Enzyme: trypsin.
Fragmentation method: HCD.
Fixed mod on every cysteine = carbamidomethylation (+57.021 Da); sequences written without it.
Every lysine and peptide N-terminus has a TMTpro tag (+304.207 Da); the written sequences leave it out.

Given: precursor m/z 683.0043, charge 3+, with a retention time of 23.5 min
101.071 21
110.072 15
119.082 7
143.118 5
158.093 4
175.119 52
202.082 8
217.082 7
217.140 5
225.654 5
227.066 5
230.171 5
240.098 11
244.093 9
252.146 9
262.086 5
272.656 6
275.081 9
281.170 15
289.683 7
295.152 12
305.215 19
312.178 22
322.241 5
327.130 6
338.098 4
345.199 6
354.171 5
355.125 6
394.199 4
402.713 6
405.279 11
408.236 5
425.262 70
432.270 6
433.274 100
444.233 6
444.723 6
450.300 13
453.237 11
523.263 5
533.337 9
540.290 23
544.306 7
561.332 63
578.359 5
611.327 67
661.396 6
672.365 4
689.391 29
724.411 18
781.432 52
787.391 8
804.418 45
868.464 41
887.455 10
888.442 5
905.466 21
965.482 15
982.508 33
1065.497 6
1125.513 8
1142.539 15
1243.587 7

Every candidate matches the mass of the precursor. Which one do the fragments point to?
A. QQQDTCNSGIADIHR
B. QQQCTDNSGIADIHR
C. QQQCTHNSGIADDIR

QQQDTCNSGIADIHR, candidate A.

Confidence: near certain
Explained peaks: 101.07: imm. Q | 110.07: imm. H | 158.09: y(1)-NH3 | 175.12: y(1) | 202.08: int NS | 217.08: int DT | 244.09: int QD | 262.09: int TC | 275.08: int CN | 295.15: y(2)-NH3 | 305.22: cleaved tag | 312.18: y(2) | 405.28: a(1) | 408.24: y(3)-NH3 | 425.26: y(3) | 433.27: b(1) | 523.26: y(4)-NH3 | 533.34: a(2) | 540.29: y(4) | 544.31: b(2)-NH3 | 561.33: b(2) | 611.33: y(5) | 661.40: a(3) | 672.37: b(3)-NH3 | 689.39: b(3) | 724.41: y(6) | 781.43: y(7) | 787.39: b(4)-NH3 | 804.42: b(4) | 868.46: y(8) | 887.46: b(5)-H2O | 888.44: b(5)-NH3 | 905.47: b(5) | 965.48: y(9)-NH3 | 982.51: y(9) | 1065.50: b(6) | 1125.51: y(10)-NH3 | 1142.54: y(10) | 1243.59: y(11)